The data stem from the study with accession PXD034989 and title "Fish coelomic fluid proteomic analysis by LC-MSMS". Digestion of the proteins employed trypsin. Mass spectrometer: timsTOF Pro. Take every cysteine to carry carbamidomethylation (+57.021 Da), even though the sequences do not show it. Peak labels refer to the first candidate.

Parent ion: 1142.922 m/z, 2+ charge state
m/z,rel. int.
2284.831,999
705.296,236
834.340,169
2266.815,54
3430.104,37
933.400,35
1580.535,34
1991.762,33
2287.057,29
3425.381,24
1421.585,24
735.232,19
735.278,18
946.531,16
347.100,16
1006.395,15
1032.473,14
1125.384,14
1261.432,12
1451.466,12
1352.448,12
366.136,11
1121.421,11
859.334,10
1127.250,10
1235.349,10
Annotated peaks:
mz,ion
347.100,b3
705.296,y6
735.232,b7
834.340,y7
933.400,y8
1032.473,y9
1235.349,b11-H2O
1352.448,b12
1421.585,y12
1580.535,b14
1991.762,y18-H2O
2284.831,parent
Plausible peptides: {"DCADGTDEDNCVVEPCSGER": "probable, 90%"}
Mods: only the fixed ones
Chemical formula: C85H133N27O41S3
Cleavages seen: 7 of 19
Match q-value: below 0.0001
Observed mass: 2283.829 Da
Order not shown by the fragments: D1-A3, D4-D7, D9-C11, P15-R20